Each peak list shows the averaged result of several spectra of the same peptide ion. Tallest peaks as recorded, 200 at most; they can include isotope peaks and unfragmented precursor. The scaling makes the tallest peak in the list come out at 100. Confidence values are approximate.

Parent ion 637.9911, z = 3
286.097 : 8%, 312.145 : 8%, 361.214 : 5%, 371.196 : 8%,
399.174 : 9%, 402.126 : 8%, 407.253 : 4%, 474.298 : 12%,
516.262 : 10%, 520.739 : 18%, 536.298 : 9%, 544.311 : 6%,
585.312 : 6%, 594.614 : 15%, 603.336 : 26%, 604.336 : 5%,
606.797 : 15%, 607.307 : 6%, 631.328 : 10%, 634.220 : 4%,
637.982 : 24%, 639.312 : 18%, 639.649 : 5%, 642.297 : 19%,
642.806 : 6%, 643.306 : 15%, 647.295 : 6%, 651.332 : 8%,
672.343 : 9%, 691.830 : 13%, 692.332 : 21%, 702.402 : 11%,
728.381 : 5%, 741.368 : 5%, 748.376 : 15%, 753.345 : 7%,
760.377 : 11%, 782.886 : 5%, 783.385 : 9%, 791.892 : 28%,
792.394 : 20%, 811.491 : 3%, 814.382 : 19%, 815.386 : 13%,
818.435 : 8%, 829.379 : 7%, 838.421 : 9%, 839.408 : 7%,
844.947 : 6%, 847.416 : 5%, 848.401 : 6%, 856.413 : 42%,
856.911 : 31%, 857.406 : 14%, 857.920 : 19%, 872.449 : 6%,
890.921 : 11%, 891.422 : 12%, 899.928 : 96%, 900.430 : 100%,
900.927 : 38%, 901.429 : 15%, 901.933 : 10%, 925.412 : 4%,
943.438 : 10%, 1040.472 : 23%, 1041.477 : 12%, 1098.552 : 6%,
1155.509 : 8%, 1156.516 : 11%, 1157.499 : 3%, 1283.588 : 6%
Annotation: y3+ +LFK 407.25, y4+ +E 536.30, y5+ +D 651.33, y6+ +Y 814.38, y7+ +E 943.44, y8+ +P 1040.47, y8++ 520.74, y9+ +D 1155.51, y10+ +K 1283.59, y10++ 642.30, y11++ +V 691.83, y12++ +I 748.38, y13++ +S 791.89, y14++ +E 856.41, y15++ +S 899.93, b8+ 872.45, b10+ +PE 1098.55, b11++ +Y 631.33, b13++ +DE 753.35, y7-H2O+ 925.41, y13-H2O++ 782.89, y13-NH3++ 783.39, y14-H2O++ 847.42, y15-H2O++ 890.92, b3-H2O+ 312.15, b4-H2O+ 399.17, p+++ 637.98, PEYDE internal 634.22, y10++ isotope 642.81, y11++ isotope 692.33, y13++ isotope 792.39, y6+ isotope 815.39, y14++ isotope 856.91, y14++ 2nd isotope 857.41, y14++ 3rd isotope 857.92, y15-H2O++ isotope 891.42, y15++ isotope 900.43, y15++ 2nd isotope 900.93, y15++ 3rd isotope 901.43, y8+ isotope 1041.48, y9+ isotope 1156.52
Rank 1: ISESIVKDPEYDELFK
Reliability: near certain, 99%
Other possibilities: n/a
Mods: none; Monoisotopic mass: 1910.9513 Da; Intensity explained: 73%; Backbone bonds with an ion: 13 of 15; Source protein: Acyclic sesquiterpene synthase (TPS1, Q84ZW8); Position in protein: 452-467; Species: Zea mays; Residues the ladder does not order: L14-K16

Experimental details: Taxonomy: Zea mays. Fragmented by CID.